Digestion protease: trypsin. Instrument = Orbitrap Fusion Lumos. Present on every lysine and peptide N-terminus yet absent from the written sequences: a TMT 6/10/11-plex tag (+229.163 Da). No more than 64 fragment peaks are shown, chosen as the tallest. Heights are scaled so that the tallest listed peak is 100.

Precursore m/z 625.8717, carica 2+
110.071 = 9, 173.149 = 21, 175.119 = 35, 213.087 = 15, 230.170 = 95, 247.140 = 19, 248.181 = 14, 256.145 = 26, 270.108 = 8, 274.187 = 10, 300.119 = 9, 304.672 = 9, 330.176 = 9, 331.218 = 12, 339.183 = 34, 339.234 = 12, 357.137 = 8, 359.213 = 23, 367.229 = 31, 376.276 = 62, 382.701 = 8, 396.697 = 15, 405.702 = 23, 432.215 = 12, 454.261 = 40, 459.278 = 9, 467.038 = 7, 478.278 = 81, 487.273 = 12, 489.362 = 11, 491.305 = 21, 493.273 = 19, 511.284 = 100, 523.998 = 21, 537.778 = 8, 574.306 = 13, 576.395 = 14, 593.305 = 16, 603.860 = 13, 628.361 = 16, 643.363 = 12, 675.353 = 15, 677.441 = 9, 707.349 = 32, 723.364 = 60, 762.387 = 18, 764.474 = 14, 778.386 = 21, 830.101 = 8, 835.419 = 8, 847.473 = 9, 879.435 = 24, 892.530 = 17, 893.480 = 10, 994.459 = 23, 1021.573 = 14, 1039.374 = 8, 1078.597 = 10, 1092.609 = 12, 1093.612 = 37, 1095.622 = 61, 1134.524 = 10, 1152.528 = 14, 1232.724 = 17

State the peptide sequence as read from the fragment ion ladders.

The precursor sits at m/z 625.8717 with charge 2+, so the neutral mass is 1249.729 Da.

From the C-terminus, the y series, with water plus one proton (19.018) as its origin:
y1 376.276: +357.258 = K(+229.16)
y2 489.362: +113.086 = L/I
y3 576.395: +87.033 = S
y4 677.441: +101.046 = T
y5 764.474: +87.033 = S
y6 892.530: +128.056 = Q
Interval from the last y ion to the full peptide (MH+): 358.21 = E with the terminal +229.16

b fragments, read from the N-terminus, starting with one proton (1.007):
b1 359.213: +358.206 = E with the terminal +229.16
b2 487.273: +128.060 = Q
b3 574.306: +87.033 = S
b4 675.353: +101.047 = T
b5 762.387: +87.034 = S
What remains between the final b ion and the whole peptide (MH+, less water)? 470.34 = possibly K(+229.16) + L/I

Matched to EQSTSLK, 1249.728 Da calc. The masses do not tell L from I, so that choice is not read from the ladders.

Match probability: 0.99
Labelled peaks: 230.170 [whole tag]; 331.218 [a1]; 359.213 [b1]; 376.276 [y1]; 459.278 [a2]; 487.273 [b2]; 489.362 [y2]; 574.306 [b3]; 576.395 [y3]; 675.353 [b4]; 677.441 [y4]; 762.387 [b5]; 764.474 [y5]; 892.530 [y6]